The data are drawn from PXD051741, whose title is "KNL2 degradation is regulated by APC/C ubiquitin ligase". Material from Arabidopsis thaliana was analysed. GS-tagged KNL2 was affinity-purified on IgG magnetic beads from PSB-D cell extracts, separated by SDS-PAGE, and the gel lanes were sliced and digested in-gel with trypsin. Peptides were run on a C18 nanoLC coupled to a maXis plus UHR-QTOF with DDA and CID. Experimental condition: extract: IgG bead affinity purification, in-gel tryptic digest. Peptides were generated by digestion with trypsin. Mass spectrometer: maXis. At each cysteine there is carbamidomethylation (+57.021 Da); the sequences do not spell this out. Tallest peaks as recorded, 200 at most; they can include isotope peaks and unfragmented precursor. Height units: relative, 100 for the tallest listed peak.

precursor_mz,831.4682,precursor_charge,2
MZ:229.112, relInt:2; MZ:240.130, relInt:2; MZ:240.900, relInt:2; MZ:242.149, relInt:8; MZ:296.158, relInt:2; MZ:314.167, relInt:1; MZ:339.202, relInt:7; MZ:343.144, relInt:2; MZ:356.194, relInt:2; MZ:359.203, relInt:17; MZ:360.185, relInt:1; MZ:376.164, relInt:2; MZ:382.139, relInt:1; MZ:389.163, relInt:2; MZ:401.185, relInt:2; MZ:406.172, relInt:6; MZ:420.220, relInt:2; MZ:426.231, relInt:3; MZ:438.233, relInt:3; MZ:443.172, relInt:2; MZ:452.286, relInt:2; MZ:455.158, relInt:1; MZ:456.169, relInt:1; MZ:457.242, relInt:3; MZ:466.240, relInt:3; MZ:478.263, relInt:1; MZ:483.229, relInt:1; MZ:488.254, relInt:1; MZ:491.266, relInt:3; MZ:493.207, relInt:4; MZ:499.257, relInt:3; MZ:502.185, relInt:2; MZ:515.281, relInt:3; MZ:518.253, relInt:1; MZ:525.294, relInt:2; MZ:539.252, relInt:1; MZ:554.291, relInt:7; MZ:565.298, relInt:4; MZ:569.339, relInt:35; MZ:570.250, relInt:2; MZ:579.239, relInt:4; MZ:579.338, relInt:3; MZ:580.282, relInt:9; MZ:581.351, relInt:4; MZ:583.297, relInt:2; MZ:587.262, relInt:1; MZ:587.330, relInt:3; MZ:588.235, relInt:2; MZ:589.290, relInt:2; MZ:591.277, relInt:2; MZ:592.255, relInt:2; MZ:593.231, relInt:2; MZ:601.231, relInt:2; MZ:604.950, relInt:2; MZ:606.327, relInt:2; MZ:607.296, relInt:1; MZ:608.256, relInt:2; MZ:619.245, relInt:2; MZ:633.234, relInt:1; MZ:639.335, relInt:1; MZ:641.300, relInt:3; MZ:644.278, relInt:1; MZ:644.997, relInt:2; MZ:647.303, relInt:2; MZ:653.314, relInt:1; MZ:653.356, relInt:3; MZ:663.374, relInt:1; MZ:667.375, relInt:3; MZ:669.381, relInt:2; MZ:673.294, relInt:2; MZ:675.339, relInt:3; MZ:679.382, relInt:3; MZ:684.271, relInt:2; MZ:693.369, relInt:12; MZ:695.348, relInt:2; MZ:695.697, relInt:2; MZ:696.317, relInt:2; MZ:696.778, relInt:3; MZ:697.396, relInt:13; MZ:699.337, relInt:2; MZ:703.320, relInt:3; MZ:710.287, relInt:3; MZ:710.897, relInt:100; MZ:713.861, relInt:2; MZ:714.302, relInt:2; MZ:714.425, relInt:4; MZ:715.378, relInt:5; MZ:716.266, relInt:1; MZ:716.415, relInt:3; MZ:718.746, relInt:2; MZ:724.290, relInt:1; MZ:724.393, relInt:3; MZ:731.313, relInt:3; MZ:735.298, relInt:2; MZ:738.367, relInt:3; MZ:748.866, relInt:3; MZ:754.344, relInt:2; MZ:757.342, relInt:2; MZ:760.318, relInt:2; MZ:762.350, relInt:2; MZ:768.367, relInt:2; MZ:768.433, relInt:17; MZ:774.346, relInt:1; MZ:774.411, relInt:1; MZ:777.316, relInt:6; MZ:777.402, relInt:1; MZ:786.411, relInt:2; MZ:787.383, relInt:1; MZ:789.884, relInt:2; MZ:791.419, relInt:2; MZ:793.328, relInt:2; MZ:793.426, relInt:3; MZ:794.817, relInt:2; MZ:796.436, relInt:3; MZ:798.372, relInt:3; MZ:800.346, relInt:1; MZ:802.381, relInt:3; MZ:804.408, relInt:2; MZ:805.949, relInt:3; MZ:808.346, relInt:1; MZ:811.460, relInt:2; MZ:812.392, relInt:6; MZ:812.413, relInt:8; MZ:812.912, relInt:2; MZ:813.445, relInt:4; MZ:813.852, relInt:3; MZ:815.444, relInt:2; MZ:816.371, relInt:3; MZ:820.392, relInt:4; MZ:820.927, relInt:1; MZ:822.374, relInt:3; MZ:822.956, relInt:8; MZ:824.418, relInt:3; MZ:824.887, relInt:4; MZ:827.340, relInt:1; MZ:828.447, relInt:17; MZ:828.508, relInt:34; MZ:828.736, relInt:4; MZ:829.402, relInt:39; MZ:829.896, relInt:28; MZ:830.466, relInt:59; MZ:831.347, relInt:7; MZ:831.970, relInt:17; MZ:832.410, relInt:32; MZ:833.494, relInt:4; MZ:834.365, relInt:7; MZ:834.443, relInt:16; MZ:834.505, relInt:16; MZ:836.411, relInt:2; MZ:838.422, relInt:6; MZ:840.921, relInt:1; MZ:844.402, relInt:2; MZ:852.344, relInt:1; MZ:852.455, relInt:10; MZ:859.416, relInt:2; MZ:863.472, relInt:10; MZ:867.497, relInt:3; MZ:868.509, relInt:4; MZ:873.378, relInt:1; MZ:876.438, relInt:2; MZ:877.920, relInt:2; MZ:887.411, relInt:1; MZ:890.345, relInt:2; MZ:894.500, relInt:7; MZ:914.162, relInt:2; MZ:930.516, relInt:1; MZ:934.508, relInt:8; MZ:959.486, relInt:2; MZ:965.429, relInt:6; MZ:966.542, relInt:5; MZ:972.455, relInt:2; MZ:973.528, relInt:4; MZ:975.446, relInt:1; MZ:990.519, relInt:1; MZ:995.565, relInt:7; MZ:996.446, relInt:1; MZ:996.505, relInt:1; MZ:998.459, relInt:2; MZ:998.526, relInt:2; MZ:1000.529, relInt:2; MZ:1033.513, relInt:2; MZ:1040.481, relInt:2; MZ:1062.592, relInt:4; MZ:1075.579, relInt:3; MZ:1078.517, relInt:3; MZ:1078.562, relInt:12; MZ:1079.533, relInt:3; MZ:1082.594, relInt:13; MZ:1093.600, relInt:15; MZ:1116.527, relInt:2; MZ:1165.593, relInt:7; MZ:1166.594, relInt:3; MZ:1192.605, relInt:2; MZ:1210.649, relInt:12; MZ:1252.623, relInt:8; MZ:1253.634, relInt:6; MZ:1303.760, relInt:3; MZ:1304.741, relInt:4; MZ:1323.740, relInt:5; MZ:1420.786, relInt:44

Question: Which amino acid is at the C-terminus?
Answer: Arginine (R)

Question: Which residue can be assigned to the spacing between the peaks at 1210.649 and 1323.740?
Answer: The residue matching the gap of 113.091 is leucine or isoleucine (L/I), residue mass 113.084.

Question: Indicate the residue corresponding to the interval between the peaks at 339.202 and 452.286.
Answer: The interval measures 113.084 and matches leucine or isoleucine (L/I), residue mass 113.084.

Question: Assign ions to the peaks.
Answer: 710.90 -> y13++, 1420.79 -> y13, 569.34 -> y5, 768.43 -> y7, 359.20 -> y3, 1093.60 -> b10, 697.40 -> y6, 1082.59 -> y10, 1210.65 -> y11, 242.15 -> b2, 822.96 -> precursor-NH3++, 339.20 -> b3, 554.29 -> int. PIQSQ, 894.50 -> b8, 995.57 -> y9, 1323.74 -> y12, 1075.58 -> b10-H2O, 426.23 -> int. PIQS, 667.38 -> b6, 867.50 -> y8, 679.38 -> y6-H2O, 457.24 -> int. IQSQ, 653.36 -> int. PIQSQV, 452.29 -> b4

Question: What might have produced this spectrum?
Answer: LQPIQSQVAQPLPSR (firm, 99%)

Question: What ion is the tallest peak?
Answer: What appears at m/z 710.897 is y13++, namely the last 13 residues (PIQSQVAQPLPSR), charge 2+.

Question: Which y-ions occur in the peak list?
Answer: y3, y5, y6, y7, y8, y9, y10, y11, y12 and y13.

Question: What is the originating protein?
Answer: Nonsense-mediated mRNA decay factor SMG7 (SMG7, A9QM73), residues 780 to 794; the same sequence is also encoded elsewhere (other genes: 4).